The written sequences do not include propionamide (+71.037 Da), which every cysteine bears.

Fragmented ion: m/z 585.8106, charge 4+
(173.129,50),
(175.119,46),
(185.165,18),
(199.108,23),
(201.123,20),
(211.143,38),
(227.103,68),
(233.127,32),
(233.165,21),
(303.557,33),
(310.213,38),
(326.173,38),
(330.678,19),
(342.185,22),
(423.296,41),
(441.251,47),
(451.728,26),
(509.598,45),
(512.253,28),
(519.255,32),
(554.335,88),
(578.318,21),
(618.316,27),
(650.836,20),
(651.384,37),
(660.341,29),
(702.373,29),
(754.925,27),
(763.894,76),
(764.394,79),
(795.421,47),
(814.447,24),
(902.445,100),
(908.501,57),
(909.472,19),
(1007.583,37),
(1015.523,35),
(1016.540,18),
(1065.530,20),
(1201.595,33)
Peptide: MPLVIPYPEVWIHFVTNER
Reliability: 0.99
Elemental formula: C112H166N26O27S
Explained intensity: 67%
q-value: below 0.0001
Protein's organism: Bos taurus
Measured neutral mass: 2339.213 Da
Order not shown by the fragments: M1-L3, P8-E9, H13-F14, T16-E18
Annotated peaks: 902.45 y7 | 554.34 b5 | 764.39 y12++ iso1 | 763.89 y12++ | 227.10 int. PE | 173.13 int. VT-CO | 441.25 b4 | 175.12 y1 | 509.60 y12+++ | 423.30 int. PLVI | 211.14 int. PL | 310.21 int. PLV | 651.38 b6 | 1015.52 y8 | 1201.60 y9 | 519.26 y4 | 618.32 y5 | 451.73 y7++ | 814.45 b7 | 199.11 int. PE-CO | 342.19 b3 | 201.12 int. VT | 650.84 y10++

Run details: The sample originates from Bos taurus. Recorded for this sample: strain: German Holstein; material: kidney cortex and medulla; medium: total mixed ration, 15% crude protein. Proteins were digested with trypsin. The instrument was Q Exactive HF.